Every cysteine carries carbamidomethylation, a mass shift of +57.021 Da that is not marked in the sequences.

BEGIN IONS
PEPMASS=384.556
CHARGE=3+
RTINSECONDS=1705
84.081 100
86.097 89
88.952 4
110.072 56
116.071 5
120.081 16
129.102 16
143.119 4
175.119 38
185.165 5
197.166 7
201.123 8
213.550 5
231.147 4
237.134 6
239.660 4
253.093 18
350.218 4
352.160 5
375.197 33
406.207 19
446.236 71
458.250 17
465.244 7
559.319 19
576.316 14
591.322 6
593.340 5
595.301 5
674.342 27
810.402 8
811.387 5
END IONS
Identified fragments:
imm(K-17): 84.081
imm(L/I): 86.097
y4: 446.236
imm(H): 110.072
y1: 175.119
y3: 375.197
y6: 674.342
y5: 559.319
y7^2: 406.207
internal-HD: 253.093
b5-17: 576.316
internal-LVHD: 465.244
internal-VH: 237.134
b5: 593.340
internal-VHD: 352.160
internal-LVH: 350.218
b4^2: 239.660
b4-17^2: 231.147
Assignment: KLVHDIAAER
Confidence: almost certain
Modified residues: none; Chemical formula: C50H86N16O15; Monoisotopic mass: 1150.6459 Da; Share of listed intensity explained: 83%; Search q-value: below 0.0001

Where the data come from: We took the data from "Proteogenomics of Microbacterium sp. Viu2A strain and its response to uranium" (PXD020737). Species sampled: Microbacterium sp. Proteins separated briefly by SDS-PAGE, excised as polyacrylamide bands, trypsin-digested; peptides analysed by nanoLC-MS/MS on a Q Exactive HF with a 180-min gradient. Experimental condition: strain: Viu2A. Enzymatic digestion was performed using trypsin. Instrument: Q Exactive HF.